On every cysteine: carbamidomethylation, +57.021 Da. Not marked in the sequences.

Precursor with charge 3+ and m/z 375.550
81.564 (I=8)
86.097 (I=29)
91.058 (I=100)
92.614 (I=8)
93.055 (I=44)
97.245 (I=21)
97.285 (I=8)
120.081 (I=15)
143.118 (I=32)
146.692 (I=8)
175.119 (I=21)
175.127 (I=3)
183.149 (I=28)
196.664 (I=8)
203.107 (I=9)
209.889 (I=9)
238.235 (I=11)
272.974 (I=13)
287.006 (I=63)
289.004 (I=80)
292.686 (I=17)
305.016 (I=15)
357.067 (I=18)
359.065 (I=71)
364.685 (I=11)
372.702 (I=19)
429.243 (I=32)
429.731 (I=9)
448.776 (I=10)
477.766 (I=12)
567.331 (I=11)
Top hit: VAPLCPGRVR
Confidence: near certain, 99%
Modifications: only the fixed ones
Molecular formula: C48H85N17O12S
Theoretical neutral mass: 1123.6284 Da
Cleavages seen: 5 of 9
Measured neutral mass: 1123.628 Da
Stretches of unproven order: V1-A2, P6-V9
Peak assignments: 86.10 is Imm-L/I, 143.12 is a2, 175.12 is y1, 292.69 is y5^2, 372.70 is y6^2, 429.24 is y7^2, 477.77 is y8^2, 567.33 is y5-NH3

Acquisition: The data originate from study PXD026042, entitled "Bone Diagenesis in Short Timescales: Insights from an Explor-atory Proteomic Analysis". The biological material was derived from Rattus rattus. Sample details: material: limb bone; extract: acid-insoluble guanidine hydrochloride extract. Protease for the digest: trypsin. The measurements were made on Q Exactive HF.